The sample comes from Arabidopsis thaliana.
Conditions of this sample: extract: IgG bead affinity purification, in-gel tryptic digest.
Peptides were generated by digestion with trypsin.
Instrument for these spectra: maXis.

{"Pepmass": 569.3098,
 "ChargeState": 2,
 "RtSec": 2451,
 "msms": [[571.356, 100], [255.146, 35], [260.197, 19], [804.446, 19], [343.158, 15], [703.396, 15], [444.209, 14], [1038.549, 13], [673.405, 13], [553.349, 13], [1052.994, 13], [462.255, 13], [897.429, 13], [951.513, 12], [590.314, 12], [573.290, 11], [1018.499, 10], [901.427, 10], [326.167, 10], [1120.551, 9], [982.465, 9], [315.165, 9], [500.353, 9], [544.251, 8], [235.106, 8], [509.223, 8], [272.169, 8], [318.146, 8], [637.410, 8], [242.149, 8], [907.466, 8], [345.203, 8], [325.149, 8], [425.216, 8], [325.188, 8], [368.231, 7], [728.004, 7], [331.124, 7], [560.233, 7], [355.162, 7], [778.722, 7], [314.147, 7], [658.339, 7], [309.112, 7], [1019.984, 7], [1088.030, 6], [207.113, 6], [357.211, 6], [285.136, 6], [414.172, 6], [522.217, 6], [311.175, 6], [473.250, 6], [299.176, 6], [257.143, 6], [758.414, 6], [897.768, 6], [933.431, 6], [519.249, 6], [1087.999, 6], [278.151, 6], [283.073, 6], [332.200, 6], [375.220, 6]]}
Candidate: VSFTLQSDLK, 99%
Mods: none
Calculated monoisotopic mass: 1136.6077 Da
Precursor mass error: -2.4 ppm
Matched intensity: 19%
Bonds covered: 8 of 9
Observed mass: 1136.605 Da
Order taken from the database: L9-K10
Peak labels: 260.197 = y2; 357.211 = y3-H2O; 375.220 = y3; 462.255 = y4; 573.290 = y5-NH3; 590.314 = y5; 703.396 = y6; 804.446 = y7; 951.513 = y8; 1038.549 = y9